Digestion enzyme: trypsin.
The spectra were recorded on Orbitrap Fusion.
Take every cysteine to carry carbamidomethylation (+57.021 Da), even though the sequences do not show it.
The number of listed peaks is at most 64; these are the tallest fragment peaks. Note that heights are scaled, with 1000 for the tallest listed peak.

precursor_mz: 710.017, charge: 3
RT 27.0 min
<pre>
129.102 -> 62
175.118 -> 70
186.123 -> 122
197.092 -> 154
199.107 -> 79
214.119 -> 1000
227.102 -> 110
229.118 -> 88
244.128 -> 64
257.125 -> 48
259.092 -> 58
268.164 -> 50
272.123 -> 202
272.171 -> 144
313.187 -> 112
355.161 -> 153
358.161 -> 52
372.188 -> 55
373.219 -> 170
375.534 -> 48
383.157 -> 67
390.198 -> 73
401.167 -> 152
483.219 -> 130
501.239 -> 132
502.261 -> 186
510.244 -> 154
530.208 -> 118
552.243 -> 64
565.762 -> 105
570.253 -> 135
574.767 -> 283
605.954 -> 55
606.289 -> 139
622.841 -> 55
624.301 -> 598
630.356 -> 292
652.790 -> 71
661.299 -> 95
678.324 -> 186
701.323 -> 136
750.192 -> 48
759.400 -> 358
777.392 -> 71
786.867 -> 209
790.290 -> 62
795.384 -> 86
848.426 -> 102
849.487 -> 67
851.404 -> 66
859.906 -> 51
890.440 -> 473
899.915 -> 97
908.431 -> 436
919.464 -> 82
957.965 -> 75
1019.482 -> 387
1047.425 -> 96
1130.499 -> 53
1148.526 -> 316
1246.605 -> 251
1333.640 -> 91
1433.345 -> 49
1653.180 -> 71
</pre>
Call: VNVPEQQSPETAAVCKNEK
Match confidence: high, 99%
PTMs: only the fixed ones
Chemical formula: C88H146N26O33S
Theoretical neutral mass: 2127.0266 Da
Intensity explained: 40%
Backbone bonds with an ion: 10 of 18
Assigned peaks:
ion	m/z
y3	390.198
y5	678.324
y6	777.392
y7	848.426
y8	919.464
y11	1246.605
y12	1333.640
y15^2	859.906
y16^2	908.431
y16^3	605.954
y17^2	957.965
b2	214.119
b3	313.187
y1-H2O	129.102
y3-H2O	372.188
y5-NH3	661.299
y14-NH3^2	786.867
y16-NH3^2	899.915
b2-NH3	197.092
a2	186.123
int(TAA)	244.128
int(PEQ)	355.161
int(PEQQ)	483.219
int(PEQQS)	570.253